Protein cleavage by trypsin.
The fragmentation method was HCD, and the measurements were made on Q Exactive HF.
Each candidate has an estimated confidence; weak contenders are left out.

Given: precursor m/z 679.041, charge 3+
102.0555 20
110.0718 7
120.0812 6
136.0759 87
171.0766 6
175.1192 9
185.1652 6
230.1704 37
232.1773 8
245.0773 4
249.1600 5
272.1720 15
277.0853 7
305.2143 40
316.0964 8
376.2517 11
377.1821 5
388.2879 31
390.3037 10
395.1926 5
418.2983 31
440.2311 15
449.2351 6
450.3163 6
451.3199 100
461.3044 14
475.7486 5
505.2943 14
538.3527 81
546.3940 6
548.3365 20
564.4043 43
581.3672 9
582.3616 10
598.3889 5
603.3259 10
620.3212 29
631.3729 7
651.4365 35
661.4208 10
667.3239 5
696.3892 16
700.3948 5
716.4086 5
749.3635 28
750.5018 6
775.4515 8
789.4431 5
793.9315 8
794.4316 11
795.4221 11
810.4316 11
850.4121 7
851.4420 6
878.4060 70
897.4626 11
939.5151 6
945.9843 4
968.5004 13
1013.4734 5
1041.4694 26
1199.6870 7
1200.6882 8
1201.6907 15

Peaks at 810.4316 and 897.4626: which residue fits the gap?
The interval measures 87.0310 and matches serine (S), residue mass 87.0320.

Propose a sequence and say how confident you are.
(+304.21)-LYDNSAM(+15.99)ENLLK(+304.21)
Confidence in the match: 0.99

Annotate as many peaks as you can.
102.06 (E immonium), 136.08 (Y immonium), 305.21 (cleaved tag), 390.30 (a1), 418.30 (b1), 451.32 (y1), 546.39 (y2-18), 564.40 (y2), 581.37 (b2), 696.39 (b3), 810.43 (b4), 897.46 (b5), 968.50 (b6)

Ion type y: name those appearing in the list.
y1 and y2.

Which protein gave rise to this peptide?
N-acyl-aliphatic-L-amino acid amidohydrolase (F20D10.340, Q9SZM2), residues 222 to 233 (not unique: other genes encoding it, 4).